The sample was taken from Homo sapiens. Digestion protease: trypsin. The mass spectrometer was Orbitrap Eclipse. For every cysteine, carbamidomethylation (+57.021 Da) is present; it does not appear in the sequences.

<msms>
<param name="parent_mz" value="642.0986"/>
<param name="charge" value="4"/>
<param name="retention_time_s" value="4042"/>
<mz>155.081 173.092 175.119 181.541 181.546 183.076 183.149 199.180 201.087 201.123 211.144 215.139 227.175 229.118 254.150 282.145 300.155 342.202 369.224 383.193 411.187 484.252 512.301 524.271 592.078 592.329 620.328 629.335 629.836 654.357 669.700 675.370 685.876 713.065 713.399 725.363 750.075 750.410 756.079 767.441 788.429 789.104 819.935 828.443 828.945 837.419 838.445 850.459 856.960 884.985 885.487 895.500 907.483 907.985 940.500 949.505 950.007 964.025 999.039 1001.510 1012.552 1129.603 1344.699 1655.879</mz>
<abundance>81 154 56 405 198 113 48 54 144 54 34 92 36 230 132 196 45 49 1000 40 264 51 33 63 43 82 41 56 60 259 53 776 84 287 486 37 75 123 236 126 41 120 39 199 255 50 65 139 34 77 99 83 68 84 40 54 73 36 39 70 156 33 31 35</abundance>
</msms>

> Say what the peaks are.
  173.092 a_2
  175.119 y_1
  183.076 b_2-H2O
  183.149 internal-LP-CO
  201.087 b_2
  201.123 internal-VE-CO
  211.144 internal-LP
  215.139 internal-LT
  229.118 internal-VE
  282.145 b_3-H2O
  300.155 b_3
  342.202 internal-VEL
  369.224 y_3
  383.193 internal-GIDP
  411.187 b_4-H2O
  484.252 y_4
  512.301 y_9 2+
  524.271 b_5-H2O
  592.078 y_20 4+
  592.329 y_20 4+ isotope
  654.357 y_6
  675.370 y_17 3+
  713.065 y_18 3+
  713.399 y_18 3+ isotope
  725.363 internal-PLTHFE
  750.410 y_7-NH3
  756.079 y_19 3+
  767.441 y_7
  788.429 y_13 2+
  789.104 y_20 3+
  856.960 y_14 2+
  895.500 y_8
  907.483 y_15 2+
  907.985 y_15 2+ isotope
  964.025 y_16 2+
  1012.552 y_17 2+

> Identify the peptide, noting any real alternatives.
EAVELPLTHFELYKQIGIDPPR
Estimated probability: 0.99
Could also be: none